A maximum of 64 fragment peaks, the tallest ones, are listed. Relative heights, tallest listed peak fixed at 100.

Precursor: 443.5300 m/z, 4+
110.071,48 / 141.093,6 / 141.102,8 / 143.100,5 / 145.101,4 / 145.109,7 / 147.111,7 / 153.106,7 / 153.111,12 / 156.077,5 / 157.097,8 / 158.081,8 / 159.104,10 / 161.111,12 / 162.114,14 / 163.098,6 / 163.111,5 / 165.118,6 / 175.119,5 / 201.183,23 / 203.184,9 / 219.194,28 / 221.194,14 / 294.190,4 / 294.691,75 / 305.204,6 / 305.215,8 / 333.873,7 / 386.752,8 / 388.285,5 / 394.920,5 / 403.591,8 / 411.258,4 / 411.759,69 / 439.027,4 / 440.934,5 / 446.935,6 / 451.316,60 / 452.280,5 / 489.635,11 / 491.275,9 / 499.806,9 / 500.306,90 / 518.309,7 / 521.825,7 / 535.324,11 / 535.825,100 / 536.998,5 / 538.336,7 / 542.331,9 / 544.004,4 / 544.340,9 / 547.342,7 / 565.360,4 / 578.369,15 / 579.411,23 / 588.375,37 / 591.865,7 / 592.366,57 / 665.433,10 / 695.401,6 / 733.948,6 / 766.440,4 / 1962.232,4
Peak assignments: y1 +K[+304.2054] (451.316); y2 +H (588.375); y2++ (294.691); y4++ +AI (386.752); b1 +[+304.2054]-F (452.280); b3++ +K[+304.2054]D (500.306); b4++ +A (535.825); b5++ +I (592.366); b6+++ +H (440.934); p-H2O++++ (439.027); immonium H (110.071); tag ion (305.215)
Sequence: [+304.2054]-FK[+304.2054]DAIHK[+304.2054] - 0.98
Error: -0.6 ppm
Neutral mass: 1770.091 Da
Residues whose order the peaks leave open: K2-D3

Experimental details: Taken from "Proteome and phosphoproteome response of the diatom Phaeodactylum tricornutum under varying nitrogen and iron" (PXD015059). The analysed material came from Phaeodactylum tricornutum. Recorded for this sample: material: cells; fraction: fraction 1. MS/MS acquired on LTQ Orbitrap Velos.